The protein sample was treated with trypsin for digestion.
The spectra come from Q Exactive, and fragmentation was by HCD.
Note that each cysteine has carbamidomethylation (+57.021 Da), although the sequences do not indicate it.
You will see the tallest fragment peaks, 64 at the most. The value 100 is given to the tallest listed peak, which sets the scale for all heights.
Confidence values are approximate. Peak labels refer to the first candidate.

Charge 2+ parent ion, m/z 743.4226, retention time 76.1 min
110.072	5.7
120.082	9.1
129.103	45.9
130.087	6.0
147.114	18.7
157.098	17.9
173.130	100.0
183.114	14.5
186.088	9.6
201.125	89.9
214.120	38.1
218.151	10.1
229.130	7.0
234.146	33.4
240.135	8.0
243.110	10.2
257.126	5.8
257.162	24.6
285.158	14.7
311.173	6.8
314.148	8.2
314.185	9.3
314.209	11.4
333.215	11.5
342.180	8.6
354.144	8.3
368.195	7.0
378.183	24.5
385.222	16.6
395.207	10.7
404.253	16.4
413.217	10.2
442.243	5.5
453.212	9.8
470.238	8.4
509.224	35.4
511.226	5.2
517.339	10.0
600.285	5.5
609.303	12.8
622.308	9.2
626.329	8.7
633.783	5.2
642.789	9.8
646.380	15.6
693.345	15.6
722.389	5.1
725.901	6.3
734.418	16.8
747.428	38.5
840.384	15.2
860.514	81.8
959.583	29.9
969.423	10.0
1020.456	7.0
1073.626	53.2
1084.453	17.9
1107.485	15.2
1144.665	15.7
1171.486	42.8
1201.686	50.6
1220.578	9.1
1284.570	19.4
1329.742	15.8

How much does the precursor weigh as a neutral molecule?
Neutral mass: 1484.831 Da; formula: (m/z − 1.00728) × 2.

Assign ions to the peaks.
- 129.103: a2
- 130.087: y1-NH3
- 147.114: y1
- 157.098: b2
- 186.088: int AN
- 214.120: b3
- 234.146: y2
- 243.110: int GAN
- 257.126: int GAGA
- 257.162: a4
- 285.158: b4
- 314.148: int AGAN
- 314.185: a5
- 314.209: int VLT
- 333.215: y3
- 342.180: b5
- 385.222: a6
- 395.207: b6-H2O
- 404.253: y4
- 413.217: b6
- 517.339: y5
- 609.303: b8-NH3
- 626.329: b8
- 646.380: y6
- 722.389: b9-NH3
- 734.418: precursor-H2O^2
- 747.428: y7
- 860.514: y8
- 959.583: y9
- 1073.626: y10
- 1144.665: y11
- 1201.686: y12
- 1329.742: y14

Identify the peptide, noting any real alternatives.
GVGAGANVLTELAVSK - 99%